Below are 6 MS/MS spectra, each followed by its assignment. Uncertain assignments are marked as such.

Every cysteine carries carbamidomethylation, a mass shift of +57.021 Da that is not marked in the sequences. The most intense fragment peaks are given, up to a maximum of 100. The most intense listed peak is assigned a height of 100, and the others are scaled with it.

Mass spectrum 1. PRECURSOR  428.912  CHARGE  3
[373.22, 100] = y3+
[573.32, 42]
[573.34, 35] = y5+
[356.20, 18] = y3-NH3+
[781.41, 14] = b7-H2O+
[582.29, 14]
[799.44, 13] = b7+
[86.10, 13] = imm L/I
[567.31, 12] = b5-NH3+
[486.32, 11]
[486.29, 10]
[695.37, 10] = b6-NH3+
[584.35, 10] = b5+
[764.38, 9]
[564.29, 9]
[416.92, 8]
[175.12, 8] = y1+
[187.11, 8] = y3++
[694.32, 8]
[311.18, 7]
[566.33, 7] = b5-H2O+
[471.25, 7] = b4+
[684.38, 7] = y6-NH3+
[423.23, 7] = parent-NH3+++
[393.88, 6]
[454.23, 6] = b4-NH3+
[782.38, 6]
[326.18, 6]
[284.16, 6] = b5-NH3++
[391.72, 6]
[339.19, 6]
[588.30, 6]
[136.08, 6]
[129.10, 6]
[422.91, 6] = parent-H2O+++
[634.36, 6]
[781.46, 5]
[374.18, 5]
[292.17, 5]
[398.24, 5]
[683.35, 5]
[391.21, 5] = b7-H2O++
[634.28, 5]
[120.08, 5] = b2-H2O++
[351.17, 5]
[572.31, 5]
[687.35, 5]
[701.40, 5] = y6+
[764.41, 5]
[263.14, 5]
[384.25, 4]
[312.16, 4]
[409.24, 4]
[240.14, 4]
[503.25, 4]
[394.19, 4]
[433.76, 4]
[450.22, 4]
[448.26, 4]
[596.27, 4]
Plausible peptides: {"QKVDLQSLPTR": "99%"}
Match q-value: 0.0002
Neutral mass: 1283.714 Da

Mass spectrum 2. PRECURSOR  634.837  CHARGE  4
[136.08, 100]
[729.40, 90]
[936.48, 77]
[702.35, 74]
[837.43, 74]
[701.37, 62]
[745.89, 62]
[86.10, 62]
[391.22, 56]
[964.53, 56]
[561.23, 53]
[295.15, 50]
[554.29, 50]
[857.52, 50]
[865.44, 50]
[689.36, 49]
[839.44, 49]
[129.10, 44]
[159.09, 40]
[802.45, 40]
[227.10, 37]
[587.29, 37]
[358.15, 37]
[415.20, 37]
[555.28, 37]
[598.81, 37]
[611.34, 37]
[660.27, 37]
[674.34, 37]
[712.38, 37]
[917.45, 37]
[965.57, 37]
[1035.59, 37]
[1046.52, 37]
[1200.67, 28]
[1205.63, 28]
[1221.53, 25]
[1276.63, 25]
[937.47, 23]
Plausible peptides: unknown
Neutral mass: 2535.319 Da

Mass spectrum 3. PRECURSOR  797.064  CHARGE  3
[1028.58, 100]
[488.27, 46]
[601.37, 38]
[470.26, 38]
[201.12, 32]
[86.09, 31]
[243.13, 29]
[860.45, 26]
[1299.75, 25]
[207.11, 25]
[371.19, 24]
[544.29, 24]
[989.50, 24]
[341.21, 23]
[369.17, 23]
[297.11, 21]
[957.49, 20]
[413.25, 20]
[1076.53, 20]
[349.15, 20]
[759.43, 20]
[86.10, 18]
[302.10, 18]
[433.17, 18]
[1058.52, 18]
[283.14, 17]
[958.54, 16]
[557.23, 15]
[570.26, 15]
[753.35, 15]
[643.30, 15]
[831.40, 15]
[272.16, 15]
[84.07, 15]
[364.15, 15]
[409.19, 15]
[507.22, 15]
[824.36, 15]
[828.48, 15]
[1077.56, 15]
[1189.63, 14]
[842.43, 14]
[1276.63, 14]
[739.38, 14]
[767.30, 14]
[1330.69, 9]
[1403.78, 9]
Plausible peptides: unknown
Neutral mass: 2388.170 Da

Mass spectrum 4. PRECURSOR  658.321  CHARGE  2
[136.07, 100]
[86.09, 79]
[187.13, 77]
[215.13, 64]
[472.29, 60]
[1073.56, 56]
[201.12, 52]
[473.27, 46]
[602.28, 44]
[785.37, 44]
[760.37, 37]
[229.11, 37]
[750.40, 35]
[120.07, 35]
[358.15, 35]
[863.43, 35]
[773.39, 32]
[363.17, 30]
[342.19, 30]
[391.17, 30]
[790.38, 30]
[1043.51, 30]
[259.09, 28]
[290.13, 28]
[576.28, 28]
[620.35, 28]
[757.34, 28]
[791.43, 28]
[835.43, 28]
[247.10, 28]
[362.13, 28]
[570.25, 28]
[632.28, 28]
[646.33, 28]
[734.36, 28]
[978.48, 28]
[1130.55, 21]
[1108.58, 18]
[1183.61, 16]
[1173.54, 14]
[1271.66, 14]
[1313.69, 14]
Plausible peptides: none found
Neutral mass: 1314.627 Da

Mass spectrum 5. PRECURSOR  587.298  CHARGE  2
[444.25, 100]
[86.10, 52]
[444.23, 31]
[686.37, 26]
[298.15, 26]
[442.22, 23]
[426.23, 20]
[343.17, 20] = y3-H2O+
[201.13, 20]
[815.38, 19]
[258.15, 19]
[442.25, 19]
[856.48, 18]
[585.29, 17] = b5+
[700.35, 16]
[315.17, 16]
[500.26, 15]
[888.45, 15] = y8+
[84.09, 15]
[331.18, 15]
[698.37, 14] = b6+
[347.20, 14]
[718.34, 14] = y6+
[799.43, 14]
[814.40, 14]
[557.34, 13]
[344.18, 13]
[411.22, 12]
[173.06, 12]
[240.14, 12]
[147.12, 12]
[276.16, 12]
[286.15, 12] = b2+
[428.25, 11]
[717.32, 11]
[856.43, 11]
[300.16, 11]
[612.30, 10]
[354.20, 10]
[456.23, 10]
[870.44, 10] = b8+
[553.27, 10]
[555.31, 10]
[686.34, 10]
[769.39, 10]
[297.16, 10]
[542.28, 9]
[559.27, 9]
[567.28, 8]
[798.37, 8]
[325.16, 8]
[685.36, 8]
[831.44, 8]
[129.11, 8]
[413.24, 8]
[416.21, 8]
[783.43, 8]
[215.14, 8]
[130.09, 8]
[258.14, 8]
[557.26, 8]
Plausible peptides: {"ERAVEIDGER": "30%"}
Neutral mass: 1172.581 Da

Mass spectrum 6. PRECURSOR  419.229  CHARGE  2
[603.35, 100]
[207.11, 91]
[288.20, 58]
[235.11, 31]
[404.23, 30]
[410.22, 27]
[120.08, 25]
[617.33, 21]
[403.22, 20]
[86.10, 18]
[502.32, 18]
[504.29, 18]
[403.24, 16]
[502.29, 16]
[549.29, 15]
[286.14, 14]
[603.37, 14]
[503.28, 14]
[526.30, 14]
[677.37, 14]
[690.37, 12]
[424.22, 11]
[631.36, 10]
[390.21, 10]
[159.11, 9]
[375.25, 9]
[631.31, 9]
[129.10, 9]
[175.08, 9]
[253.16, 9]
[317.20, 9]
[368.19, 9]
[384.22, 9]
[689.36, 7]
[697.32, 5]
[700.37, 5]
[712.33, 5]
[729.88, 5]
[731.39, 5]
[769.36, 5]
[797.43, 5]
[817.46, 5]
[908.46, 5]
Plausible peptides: unknown
Neutral mass: 836.443 Da

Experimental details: Organism of origin: Homo sapiens. Cleavage enzyme: trypsin. Spectrometer: TripleTOF 5600.